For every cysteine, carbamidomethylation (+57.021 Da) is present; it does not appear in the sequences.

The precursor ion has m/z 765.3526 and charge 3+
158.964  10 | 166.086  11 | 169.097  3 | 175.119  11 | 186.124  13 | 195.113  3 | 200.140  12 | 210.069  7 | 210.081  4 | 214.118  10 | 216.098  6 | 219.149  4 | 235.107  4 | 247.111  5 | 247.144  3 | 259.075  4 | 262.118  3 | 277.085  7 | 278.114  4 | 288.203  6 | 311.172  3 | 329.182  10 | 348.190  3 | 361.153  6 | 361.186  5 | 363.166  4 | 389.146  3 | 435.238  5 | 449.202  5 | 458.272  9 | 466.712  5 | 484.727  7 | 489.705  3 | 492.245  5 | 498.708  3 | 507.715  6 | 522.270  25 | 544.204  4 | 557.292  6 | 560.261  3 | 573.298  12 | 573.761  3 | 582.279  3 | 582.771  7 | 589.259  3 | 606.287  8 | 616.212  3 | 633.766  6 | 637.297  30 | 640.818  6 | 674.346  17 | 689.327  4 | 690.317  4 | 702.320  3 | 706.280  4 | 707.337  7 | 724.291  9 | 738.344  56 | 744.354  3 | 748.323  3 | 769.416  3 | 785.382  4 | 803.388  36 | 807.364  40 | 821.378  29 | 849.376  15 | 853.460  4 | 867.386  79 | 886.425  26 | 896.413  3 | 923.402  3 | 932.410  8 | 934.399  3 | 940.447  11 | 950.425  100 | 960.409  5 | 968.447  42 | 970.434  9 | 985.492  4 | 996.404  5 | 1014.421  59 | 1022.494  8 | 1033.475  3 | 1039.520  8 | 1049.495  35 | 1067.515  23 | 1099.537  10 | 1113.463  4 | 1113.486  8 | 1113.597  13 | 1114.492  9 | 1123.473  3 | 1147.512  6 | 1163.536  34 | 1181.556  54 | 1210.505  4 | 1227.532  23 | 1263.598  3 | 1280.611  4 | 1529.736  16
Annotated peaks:
950.43,y8-CH4SO+
867.39,y7+
1014.42,y8+
738.34,y6+
1181.56,b10+
968.45,b8+
803.39,y7-CH4SO+
1049.50,b9-H2O+
1163.54,y10-CH4SO+
637.30,y5+
821.38,b7+
522.27,y4+
1067.52,b9+
1227.53,y10+
674.35,y6-CH4SO+
849.38,y7-H2O+
186.12,int. VN-CO
573.30,y5-CH4SO+
200.14,b2+
175.12,y1+
940.45,a8+
214.12,int. VN
329.18,b3+
458.27,y4-CH4SO+
1114.49,y9+ isotope
1039.52,a9+
1113.49,y9+
606.29,b5+
484.73,b8++
707.34,b6+
582.77,b10-NH3++
277.09,int. M[+15.9949]E
288.20,y2+
507.72,y8++
216.10,int. NT
640.82,b11++
361.15,int. NVM[+15.9949]
492.25,b4+
996.40,y8-H2O+
247.11,int. VM[+15.9949]
361.19,int. NFV
435.24,y3+
363.17,int. TNF
689.33,b6-H2O+
1210.51,y10-NH3+
219.15,int. FV-CO
278.11,int. YN
259.08,int. M[+15.9949]E-H2O
262.12,int. NF
1263.60,b11-NH3+
582.28,b10-H2O++
589.26,b5-NH3+
498.71,y8-H2O++
311.17,b3-H2O+
247.14,int. FV
Top hit: AKEYNTNFVNVM[+15.9949]ETDSM[+15.9949]LR (almost certain)
Modifications: oxidation on M12 and oxidation on M17; Elemental formula: C96H152N26O35S2; Precursor error: +0.2 ppm; Share of listed intensity explained: 76%; Bond coverage: 17 of 18; From protein: succinate dehydrogenase (sdhA, A0A060HMQ1); Protein positions: 488-506; Organism: Nitrososphaera viennensis

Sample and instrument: The sample analysed here came from Nitrososphaera viennensis EN76. Recorded for this sample: strain: EN76; material: membrane fraction; medium: freshwater medium with ammonium chloride and pyruvate; setting: continuous bioreactor culture; extract: n-dodecyl-beta-D-maltoside solubilised membrane proteins, gel bands. The protease used was trypsin. Run on Q Exactive HF. Multiply charged fragments may be listed at their singly charged m/z, since the data were charge-deconvoluted.